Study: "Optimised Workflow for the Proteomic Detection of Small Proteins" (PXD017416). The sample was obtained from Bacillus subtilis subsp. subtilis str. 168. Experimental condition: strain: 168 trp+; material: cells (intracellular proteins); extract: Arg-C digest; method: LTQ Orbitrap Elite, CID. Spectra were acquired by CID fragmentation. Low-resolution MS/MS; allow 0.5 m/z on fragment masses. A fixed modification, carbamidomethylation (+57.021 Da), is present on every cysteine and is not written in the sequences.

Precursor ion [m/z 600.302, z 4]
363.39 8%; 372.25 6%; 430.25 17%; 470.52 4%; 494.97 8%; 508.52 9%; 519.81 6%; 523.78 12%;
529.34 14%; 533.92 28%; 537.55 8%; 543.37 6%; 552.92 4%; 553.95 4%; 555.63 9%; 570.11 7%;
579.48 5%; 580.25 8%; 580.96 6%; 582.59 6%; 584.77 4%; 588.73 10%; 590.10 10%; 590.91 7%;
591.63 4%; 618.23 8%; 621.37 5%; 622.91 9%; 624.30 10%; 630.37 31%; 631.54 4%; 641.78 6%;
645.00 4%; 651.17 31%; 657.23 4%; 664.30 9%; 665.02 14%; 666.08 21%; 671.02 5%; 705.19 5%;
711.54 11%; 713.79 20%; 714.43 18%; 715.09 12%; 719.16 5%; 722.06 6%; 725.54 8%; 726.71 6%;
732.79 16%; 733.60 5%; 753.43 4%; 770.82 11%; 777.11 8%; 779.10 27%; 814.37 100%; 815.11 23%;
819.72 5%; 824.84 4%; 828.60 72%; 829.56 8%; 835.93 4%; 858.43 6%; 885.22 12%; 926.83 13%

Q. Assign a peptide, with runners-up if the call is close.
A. TFHPDMEIKVEDNVLTVARPS (prob. 0.99)

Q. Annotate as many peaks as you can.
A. b14^2 at 828.60, y6 at 630.37, b13^2 at 779.10, y13^2 at 714.43, y4 at 430.25, y5 at 529.34, b15^2 at 885.22, b16^3 at 624.30, b11^2 at 664.30, y7-H2O at 725.54, b5-H2O at 580.25, b7 at 858.43, y6 iso1 at 631.54

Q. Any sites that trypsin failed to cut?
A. 1, located after K9.

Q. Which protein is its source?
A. Large ribosomal subunit protein uL6 (rplF, P46898), residues 37 to 57.

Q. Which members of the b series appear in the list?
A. b7, b11, b13, b14, b15 and b16.